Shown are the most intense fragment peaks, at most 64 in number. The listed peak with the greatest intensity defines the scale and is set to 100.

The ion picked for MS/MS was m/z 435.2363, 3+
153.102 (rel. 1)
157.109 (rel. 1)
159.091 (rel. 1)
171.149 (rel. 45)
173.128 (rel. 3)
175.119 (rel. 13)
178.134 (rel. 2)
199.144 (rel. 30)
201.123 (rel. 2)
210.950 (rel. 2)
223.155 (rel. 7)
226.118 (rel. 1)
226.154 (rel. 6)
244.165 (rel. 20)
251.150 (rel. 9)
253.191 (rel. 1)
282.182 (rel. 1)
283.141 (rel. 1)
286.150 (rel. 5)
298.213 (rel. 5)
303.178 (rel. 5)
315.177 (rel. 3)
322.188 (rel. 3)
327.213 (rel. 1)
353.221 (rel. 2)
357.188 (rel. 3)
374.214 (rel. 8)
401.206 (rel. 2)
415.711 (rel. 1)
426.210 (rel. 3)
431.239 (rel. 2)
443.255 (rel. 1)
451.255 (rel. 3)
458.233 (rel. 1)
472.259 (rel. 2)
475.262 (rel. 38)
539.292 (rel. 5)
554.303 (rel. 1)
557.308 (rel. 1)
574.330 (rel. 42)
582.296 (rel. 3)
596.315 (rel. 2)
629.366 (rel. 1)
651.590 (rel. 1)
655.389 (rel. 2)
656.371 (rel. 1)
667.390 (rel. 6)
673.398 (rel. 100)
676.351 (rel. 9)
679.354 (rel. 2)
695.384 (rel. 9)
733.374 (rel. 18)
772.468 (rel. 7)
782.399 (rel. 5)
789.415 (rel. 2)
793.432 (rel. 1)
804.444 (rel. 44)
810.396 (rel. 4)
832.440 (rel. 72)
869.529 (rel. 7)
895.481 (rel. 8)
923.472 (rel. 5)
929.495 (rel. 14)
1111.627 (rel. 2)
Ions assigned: y2 +PK 244.165, y4 +PM 472.259, b2 +HL 251.150, b6 676.351, b7 +G 733.374, b8 +V 832.440, b9 +P 929.495, y2-H2O 226.154, y5-NH3 554.303, a2 223.155, a8 804.444, int(LGR) 327.213, int(GRPD) 426.210
Candidate: HLGRPDGVPMPK
P(correct): 99%
Not ruled out: none
Modifications: none; Calculated mass: 1302.6867 Da; Precursor error: +0.3 ppm; Share of listed intensity explained: 34%; Backbone bonds with an ion: 6 of 11; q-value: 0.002; Order taken from the database: H1-L2, G3-D6, P11-K12

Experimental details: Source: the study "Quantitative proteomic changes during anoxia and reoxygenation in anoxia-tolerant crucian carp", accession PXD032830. Sample details: organism: Carassius carassius. The proteins had been digested by trypsin. For these measurements the instrument was Q Exactive.